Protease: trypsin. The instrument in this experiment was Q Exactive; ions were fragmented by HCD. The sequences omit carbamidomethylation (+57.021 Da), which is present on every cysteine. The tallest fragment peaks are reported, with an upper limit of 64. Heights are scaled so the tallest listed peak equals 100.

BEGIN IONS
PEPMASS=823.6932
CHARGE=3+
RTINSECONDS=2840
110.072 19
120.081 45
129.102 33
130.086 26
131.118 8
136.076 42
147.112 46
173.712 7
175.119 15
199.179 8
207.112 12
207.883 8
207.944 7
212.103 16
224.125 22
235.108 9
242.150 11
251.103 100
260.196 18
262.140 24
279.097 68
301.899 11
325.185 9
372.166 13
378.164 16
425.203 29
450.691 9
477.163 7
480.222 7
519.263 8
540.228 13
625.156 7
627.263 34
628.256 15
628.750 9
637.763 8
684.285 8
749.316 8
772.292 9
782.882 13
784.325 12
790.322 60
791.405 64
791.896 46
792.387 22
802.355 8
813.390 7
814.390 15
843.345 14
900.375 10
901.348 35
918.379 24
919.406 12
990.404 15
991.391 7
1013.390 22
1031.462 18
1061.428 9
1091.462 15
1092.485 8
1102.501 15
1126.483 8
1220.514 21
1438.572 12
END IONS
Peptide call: DYVFSHLGGDEM(ox)ALQYSDYDK
Confidence: 0.99
Modifications: oxidation on M12
Monoisotopic mass: 2468.0478 Da
Backbone bonds with an ion: 14 of 20
Observed mass: 2468.058 Da
Residues the ladder does not order: D1-Y2, F4-H6, L7-D10
Matched peaks: y1 = 147.112; y2 = 262.140; y3 = 425.203; y4 = 540.228; y5 = 627.263; y6 = 790.322; y7 = 918.379; y8 = 1031.462; y9 = 1102.501; b2 = 279.097; b3 = 378.164; b6 = 749.316; b10 = 1091.462; b11 = 1220.514; b12++ = 684.285; b13 = 1438.572; y1-H2O = 129.102; y1-NH3 = 130.086; y7-H2O = 900.375; y7-NH3 = 901.348; y7-H2O++ = 450.691; a2 = 251.103; precursor-CH4SO+++ = 802.355; internal FS-CO = 207.112; internal FS = 235.108; internal LQ = 242.150; internal FSH = 372.166; immonium H = 110.072; immonium F = 120.081; immonium Y = 136.076